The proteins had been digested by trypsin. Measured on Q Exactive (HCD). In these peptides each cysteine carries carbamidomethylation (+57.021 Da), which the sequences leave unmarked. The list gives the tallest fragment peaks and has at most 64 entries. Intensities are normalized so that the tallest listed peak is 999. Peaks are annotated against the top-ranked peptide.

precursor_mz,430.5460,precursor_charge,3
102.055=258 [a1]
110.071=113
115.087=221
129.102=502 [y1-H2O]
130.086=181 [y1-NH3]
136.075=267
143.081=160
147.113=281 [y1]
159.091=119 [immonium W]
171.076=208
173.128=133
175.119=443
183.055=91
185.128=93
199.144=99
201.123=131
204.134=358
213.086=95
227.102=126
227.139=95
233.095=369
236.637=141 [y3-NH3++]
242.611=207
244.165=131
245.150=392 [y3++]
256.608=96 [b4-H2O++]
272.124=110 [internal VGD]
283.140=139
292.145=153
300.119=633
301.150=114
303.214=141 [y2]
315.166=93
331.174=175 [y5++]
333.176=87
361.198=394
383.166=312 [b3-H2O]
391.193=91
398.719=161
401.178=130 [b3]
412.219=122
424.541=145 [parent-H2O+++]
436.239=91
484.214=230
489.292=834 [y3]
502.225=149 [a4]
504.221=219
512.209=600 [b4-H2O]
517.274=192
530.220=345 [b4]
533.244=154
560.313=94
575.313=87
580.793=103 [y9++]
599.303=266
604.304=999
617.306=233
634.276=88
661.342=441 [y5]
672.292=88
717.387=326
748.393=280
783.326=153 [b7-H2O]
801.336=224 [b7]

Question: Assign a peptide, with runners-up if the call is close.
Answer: EN[Deamidated]REVGDWRK - 98%

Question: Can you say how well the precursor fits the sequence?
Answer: Calc. m/z 430.5459, error +0.1 ppm.

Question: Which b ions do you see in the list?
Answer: b3, b4 and b7.